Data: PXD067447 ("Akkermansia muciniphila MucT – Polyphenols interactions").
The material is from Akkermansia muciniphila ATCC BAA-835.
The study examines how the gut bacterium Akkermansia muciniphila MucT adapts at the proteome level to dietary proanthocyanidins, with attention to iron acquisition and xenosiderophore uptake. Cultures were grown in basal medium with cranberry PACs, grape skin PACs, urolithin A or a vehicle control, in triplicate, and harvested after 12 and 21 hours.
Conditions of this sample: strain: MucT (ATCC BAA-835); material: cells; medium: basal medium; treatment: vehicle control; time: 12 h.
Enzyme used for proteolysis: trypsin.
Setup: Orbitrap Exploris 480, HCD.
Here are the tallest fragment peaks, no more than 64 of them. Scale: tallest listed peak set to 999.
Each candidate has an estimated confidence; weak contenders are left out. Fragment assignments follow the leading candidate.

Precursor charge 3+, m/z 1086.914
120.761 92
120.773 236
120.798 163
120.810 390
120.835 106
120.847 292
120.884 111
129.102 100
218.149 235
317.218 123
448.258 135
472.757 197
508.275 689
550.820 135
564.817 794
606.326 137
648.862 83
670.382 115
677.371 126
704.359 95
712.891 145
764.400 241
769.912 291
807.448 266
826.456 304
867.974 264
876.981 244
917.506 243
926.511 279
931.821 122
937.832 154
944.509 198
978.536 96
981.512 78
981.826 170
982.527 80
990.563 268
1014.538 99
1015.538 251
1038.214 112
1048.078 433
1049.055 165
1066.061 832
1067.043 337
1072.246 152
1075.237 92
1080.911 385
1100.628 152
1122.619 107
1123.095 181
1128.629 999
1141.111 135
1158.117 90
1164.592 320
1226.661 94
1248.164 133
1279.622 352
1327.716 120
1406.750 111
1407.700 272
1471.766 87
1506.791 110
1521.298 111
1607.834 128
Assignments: [(1128.629, "b10"), (1066.061, "y22(2+)"), (564.817, "b10(2+)"), (508.275, "b9(2+)"), (1048.078, "b20(2+)"), (1080.911, "precursor-H2O(3+)"), (1279.622, "y13"), (1164.592, "y12"), (826.456, "b16(2+)"), (769.912, "b15(2+)"), (926.511, "b18(2+)"), (1407.700, "y14"), (990.563, "b19(2+)"), (807.448, "b7"), (867.974, "b17-H2O(2+)"), (1015.538, "b9"), (876.981, "b17(2+)"), (917.506, "b18-H2O(2+)"), (764.400, "y8"), (218.149, "y2"), (944.509, "b8"), (472.757, "b8(2+)"), (1100.628, "a10"), (712.891, "b14(2+)"), (606.326, "y6"), (1141.111, "b22(2+)"), (448.258, "y4"), (1248.164, "b24(2+)"), (1607.834, "y16"), (677.371, "y7"), (317.218, "y3"), (670.382, "b6"), (1406.750, "b14-H2O"), (1521.298, "b30(2+)"), (1506.791, "y15"), (129.102, "y1-H2O"), (978.536, "y10"), (704.359, "y14(2+)"), (1226.661, "y25(2+)"), (1158.117, "y24(2+)"), (1471.766, "b29(2+)"), (648.862, "b12(2+)")]
Suggested sequence: TREVLAHHAIPAGANLTVKDGETISAGTMVAK (confidence 0.99)
Mods: none | Formula: C140H236N42O45S | Theoretical neutral mass: 3257.7190 Da | Intensity explained: 75% | Bonds covered: 20 of 31 | Protein: DNA-directed RNA polymerase subunit beta' (rpoC, B2UQY1) | Position in protein: 1082-1113 | Organism: Akkermansia muciniphila | Neutral mass: 3257.720 Da | Order not fixed by the main ion series: T1-A6, P11-A12, G13-A14, G21-E22, T23-I24, G27-T28, A31-K32